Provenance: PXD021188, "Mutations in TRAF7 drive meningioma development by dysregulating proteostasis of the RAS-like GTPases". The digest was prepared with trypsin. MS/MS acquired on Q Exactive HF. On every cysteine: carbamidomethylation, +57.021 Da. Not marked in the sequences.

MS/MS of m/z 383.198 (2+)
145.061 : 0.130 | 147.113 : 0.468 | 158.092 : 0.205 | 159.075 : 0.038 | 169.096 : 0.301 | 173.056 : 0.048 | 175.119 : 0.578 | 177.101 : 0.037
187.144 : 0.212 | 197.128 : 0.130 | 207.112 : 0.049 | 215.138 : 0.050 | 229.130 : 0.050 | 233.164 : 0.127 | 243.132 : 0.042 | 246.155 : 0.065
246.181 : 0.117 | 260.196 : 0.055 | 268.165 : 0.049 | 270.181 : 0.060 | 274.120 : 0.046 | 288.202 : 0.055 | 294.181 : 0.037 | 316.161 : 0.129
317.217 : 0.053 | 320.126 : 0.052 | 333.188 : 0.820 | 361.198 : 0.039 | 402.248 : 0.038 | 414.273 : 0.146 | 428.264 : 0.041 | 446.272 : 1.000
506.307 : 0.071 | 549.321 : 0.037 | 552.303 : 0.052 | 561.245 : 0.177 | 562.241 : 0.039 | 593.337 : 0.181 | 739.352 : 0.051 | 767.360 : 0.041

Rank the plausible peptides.
1. DGFISAR (0.99)

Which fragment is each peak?
ion	m/z
y1	175.119
y2	246.155
y3	333.188
y4	446.272
y5	593.337
b2	173.056
b3	320.126
y1-NH3	158.092
y2-NH3	229.130
y3-NH3	316.161
y4-H2O	428.264
a2	145.061
internal SA	159.075

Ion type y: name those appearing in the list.
y1, y2, y3, y4 and y5.

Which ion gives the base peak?
Assignment for m/z 446.272: y4, i.e. the last 4 residues (ISAR), charge 1+.

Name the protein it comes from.
Peptidyl-prolyl cis-trans isomerase FKBP14 (FKBP14, Q9NWM8), residues 196 to 202.